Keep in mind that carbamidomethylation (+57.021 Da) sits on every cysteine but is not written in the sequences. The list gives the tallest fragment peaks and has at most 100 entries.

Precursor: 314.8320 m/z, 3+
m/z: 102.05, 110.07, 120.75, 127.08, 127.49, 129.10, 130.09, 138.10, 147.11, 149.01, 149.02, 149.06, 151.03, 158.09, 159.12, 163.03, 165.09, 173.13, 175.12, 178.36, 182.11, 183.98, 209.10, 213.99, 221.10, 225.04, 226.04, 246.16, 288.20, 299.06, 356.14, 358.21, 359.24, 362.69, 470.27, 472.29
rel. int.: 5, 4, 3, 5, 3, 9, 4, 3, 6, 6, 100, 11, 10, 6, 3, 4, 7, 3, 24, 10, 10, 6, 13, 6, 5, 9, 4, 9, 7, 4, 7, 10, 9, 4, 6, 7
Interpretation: AHM(+15.99)VELAR, 99%
Calculated mass: 941.4753 Da
Error: -1.2 ppm
Matched intensity: 24%
Cleavages seen: 5 of 7
Protein: Glutamate 5-kinase (proB, Q9KPT8)
Taxon: Vibrio cholerae
Neutral mass: 941.474 Da
Residues whose order the peaks leave open: A1-H2, V4-E5
Peak annotations:
imm(E) 102.05
imm(H) 110.07
y1-NH3 158.09
y1 175.12
b2 209.10
y2 246.16
b3 356.14
y3 359.24
y4-H2O 470.27

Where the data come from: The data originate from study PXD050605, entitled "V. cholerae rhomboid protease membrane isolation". The sample comes from Vibrio cholerae O1 biovar El Tor str. N16961. Sample conditions: strain: N16961; material: membrane fraction; fraction: gel band 10. Digestion enzyme: trypsin. Run on Orbitrap Fusion Lumos.